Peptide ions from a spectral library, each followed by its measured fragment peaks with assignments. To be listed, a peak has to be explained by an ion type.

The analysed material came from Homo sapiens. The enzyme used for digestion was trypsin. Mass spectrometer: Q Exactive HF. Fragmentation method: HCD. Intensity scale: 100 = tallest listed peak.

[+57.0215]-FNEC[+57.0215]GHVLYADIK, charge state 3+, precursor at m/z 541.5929
{110.072, 10} imm(H)
{120.081, 34} imm(F)
{129.102, 35} y1-H2O
{130.087, 18} y1-NH3
{136.076, 21} imm(Y)
{147.113, 41} y1
{177.102, 100} a1
{242.185, 8} y2-H2O
{260.197, 55} y2
{319.139, 5} b2
{350.134, 9} int YAD
{401.650, 6} b6^2+
{446.260, 5} y4
{588.295, 4} y10^2+
{609.322, 9} y5
{643.808, 6} y11-H2O^2+
{709.844, 4} y12^2+
{722.406, 8} y6
{821.477, 6} y7
Assignment confidence: 0.85

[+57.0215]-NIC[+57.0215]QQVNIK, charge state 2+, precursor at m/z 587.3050
{101.072, 12} imm(Q)
{129.102, 16} y1-H2O
{130.086, 13} y1-NH3
{133.043, 8} imm(C(cam))
{144.077, 35} a1
{147.113, 23} y1
{172.072, 27} b1
{257.161, 100} a2
{260.196, 8} y2
{285.156, 20} b2
{289.096, 11} int C[+57.0215]Q
{356.195, 7} int QQV
{374.240, 21} y3
{417.155, 13} int C[+57.0215]QQ
{473.310, 13} y4
{516.222, 7} int C[+57.0215]QQV
{601.363, 10} y5
{729.431, 14} y6
{872.434, 7} y7-NH3
{889.457, 59} y7
Assignment confidence: 0.85